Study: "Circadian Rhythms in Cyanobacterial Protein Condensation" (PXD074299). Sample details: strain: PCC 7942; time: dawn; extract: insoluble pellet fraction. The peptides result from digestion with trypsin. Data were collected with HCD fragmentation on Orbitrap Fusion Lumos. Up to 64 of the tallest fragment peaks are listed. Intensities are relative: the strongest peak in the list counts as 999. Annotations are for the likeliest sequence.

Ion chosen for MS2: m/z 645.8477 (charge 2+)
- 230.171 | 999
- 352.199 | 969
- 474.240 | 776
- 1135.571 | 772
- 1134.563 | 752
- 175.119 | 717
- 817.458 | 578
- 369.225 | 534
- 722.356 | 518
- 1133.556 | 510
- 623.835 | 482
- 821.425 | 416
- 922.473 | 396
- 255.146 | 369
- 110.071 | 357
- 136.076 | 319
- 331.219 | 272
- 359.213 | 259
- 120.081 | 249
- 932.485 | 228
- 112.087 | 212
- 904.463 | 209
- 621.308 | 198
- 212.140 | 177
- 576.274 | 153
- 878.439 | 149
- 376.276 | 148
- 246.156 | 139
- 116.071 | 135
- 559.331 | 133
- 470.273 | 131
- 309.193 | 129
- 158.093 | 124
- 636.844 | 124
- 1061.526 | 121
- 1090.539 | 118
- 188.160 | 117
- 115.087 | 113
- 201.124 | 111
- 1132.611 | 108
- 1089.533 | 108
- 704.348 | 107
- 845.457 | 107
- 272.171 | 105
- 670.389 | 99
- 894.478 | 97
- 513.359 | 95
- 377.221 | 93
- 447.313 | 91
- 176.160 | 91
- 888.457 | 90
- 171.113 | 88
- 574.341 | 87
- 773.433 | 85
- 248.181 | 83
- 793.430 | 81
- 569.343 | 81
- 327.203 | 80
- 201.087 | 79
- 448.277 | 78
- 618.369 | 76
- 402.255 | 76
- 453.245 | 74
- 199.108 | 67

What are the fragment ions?
whole tag 230.171, y3-NH3 352.199, b2 474.240, y1 175.119, y7 817.458, y3 369.225, b4 722.356, b5 821.425, b6 922.473, y2-NH3 255.146, a1 331.219, b1 359.213, imm. F 120.081, y8 932.485, imm. R-NH3 112.087, b6-H2O 904.463, b3 621.308, y4 470.273, y1-NH3 158.093, p-H2O²⁺ 636.844, int(TV) 201.124, b4-H2O 704.348, y2 272.171, y6 670.389, a6 894.478, int(TP-CO) 171.113, a5 793.430, y5 569.343, y4-NH3 453.245, int(TP) 199.108

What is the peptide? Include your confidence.
1. (+229.16)-EN(+0.98)FTVTPPR (secure)

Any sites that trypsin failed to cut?
There are none.

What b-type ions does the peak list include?
b1, b2, b3, b4, b5 and b6.

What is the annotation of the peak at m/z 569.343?
Ion y5 is the peak at m/z 569.343: the last 5 residues (VTPPR), charge 1+.

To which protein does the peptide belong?
Photosystem II extrinsic protein U (psbU, Q31M07), residues 112 to 120.